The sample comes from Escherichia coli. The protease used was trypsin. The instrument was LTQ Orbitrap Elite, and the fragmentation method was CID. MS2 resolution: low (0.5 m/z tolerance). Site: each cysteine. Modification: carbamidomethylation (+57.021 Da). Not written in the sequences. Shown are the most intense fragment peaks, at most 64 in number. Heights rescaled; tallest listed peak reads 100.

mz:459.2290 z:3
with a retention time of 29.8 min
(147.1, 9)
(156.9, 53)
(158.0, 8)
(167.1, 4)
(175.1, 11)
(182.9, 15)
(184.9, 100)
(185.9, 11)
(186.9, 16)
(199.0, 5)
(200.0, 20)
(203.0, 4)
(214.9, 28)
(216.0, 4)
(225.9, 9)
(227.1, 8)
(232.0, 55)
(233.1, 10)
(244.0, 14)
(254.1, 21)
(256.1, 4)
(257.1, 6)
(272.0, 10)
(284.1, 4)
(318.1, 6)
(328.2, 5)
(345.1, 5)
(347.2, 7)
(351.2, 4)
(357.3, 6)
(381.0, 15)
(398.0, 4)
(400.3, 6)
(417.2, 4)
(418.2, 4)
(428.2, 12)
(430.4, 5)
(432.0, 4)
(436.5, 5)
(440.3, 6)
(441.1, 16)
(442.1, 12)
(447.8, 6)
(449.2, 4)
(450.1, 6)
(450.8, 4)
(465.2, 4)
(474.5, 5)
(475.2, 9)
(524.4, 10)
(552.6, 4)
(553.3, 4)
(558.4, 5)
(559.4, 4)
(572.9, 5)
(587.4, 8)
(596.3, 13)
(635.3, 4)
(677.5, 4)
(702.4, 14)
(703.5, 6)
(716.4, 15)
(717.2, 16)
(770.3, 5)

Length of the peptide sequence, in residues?
Residues: 13.

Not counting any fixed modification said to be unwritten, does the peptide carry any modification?
No, nothing to report.

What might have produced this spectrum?
SPSGVALECKDGR
Match probability: 0.99

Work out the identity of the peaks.
175.1 -> y1, 232.0 -> y2, 347.2 -> y3, 475.2 -> y4, 635.3 -> y5, 524.4 -> y9++, 596.3 -> y11++, 184.9 -> b2, 272.0 -> b3, 428.2 -> b5, 254.1 -> b3-H2O, 156.9 -> a2, 244.0 -> a3